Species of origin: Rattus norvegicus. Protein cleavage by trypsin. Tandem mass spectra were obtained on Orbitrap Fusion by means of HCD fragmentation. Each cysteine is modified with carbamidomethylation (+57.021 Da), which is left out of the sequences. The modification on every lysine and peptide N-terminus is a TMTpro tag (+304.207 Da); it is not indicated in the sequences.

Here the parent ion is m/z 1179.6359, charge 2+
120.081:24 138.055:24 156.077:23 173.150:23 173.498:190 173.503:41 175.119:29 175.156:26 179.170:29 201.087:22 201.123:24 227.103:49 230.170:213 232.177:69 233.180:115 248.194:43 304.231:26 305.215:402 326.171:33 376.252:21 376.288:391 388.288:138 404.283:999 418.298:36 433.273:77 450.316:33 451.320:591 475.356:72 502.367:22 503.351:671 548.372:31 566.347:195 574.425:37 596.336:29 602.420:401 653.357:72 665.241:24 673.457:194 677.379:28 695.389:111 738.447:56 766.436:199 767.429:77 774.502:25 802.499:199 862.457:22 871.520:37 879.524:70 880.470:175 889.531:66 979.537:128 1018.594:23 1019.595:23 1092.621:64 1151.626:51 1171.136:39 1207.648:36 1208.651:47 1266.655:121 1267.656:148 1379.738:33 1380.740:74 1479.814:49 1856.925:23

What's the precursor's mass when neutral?
That works out to 2357.257 Da: (m/z − 1.00728) × 2.

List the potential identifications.
VVVAESFDDIVNAEDK (prob. 0.99)

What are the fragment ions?
y1 = 451.32, y2 = 566.35, y3 = 695.39, y5 = 880.47, y6 = 979.54, y7 = 1092.62, y8 = 1207.65, b1 = 404.28, b2 = 503.35, b3 = 602.42, b4 = 673.46, b5 = 802.50, b6 = 889.53, b8 = 1151.63, b9 = 1266.66, b10 = 1379.74, y3-H2O = 677.38, y5-H2O = 862.46, b6-H2O = 871.52, b7-H2O = 1018.59, a1 = 376.29, a2 = 475.36, a3 = 574.43, a5 = 774.50, int. AE = 201.09, immonium F = 120.08, cleaved tag = 305.22, b7-H2O isotope = 1019.60, y8 isotope = 1208.65, b9 isotope = 1267.66

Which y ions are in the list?
y1, y2, y3, y5, y6, y7 and y8.

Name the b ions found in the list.
b1, b2, b3, b4, b5, b6, b8, b9 and b10.

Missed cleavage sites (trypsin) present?
Missed cleavages: none.